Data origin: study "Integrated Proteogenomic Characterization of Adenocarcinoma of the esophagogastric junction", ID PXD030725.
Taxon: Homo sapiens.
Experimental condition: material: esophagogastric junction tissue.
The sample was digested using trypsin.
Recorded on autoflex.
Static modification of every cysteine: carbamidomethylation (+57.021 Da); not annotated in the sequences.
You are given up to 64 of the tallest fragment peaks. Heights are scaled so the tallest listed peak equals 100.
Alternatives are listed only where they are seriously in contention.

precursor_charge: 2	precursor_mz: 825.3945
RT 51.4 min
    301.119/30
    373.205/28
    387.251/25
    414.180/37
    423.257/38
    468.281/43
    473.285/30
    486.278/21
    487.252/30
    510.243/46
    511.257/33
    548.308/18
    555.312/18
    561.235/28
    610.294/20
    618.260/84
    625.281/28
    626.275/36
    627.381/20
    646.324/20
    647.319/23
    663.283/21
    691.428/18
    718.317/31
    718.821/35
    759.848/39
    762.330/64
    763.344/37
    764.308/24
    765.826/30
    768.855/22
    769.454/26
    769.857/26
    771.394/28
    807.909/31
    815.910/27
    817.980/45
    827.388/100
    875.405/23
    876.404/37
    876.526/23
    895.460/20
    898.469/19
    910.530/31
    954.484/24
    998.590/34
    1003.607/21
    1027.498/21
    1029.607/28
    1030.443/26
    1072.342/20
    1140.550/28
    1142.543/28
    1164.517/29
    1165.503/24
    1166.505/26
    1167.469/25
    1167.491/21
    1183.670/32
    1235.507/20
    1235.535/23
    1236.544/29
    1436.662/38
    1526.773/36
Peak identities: y4+ at 510.243, y5+ +D at 625.281, y6+ +H at 762.330, y7+ +I at 875.405, y10+ +ACE at 1235.535, y10++ at 618.260, y12++ +SL at 718.317, y13++ +T at 768.855, b6+ at 646.324, b10+ at 1140.550, y13-H2O++ at 759.848, b5-H2O+ at 468.281, internal TSLA at 373.205, y12++ M+1 at 718.821, y10+ M+1 at 1236.544
Interpretation: ITSLACEIHDGMFR
Reliability: 99%
Other contenders: none
Elemental formula: C70H112N20O22S2 | Monoisotopic mass: 1648.7701 Da | Matched intensity: 28% | From protein: Membrane-bound glycerophospholipid O-acyltransferase 2 (MBOAT2, Q6ZWT7) | Position in protein: 141-154 | Taxon: Homo sapiens | Observed mass: 1648.774 Da | Order taken from the database: S3-L4, A5-C6, G11-R14